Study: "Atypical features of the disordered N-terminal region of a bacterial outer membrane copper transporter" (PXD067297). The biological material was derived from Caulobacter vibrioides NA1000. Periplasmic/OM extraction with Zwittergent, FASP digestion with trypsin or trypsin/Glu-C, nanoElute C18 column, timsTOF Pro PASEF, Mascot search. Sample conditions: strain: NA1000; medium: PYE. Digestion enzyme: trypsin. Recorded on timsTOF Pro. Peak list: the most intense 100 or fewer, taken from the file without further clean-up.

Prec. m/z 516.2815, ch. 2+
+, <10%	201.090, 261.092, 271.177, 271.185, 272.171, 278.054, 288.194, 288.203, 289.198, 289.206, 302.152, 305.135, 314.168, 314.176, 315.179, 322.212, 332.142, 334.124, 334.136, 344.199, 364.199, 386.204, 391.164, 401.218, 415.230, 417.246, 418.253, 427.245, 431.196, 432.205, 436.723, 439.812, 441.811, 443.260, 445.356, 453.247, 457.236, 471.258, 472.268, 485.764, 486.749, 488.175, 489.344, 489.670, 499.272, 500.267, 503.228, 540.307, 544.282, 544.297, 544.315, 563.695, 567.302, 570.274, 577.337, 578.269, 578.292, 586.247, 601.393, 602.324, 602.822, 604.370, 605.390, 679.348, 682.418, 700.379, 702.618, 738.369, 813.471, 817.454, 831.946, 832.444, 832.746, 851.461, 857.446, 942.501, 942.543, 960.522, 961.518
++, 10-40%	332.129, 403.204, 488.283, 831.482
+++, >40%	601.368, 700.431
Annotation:
ion	m/z
y2+ +LR	288.20
y3+ +E	417.25
y4+ +A	488.28
y5+ +L	601.37
y6+ +V	700.43
y7+ +M	831.48
y8+ +E	960.52
b2+ +AE	201.09
b3+ +M	332.13
b4+ +V	431.20
b5+ +L	544.28
b8+ +AEL	857.45
y2-NH3+	271.18
y4-NH3+	471.26
y6-H2O+	682.42
y7-H2O+	813.47
y8-H2O+	942.50
a4+	403.20
int EM	261.09
int MVL	344.20
y8+ 13C	961.52
Sequences that fit:
  AEMVLAELR (secure, 99%)
Molecular formula: C44H78N12O14S; Theoretical neutral mass: 1030.5481 Da; Error: +0.3 ppm; Protein: Arginine N-succinyltransferase, beta chain (CCNA_01678, A0A0H3CA03); Protein positions: 156-164; Species: Caulobacter vibrioides; Precursor neutral mass: 1030.548 Da; Termini: one end was not made by the enzyme; Order not fixed by the main ion series: none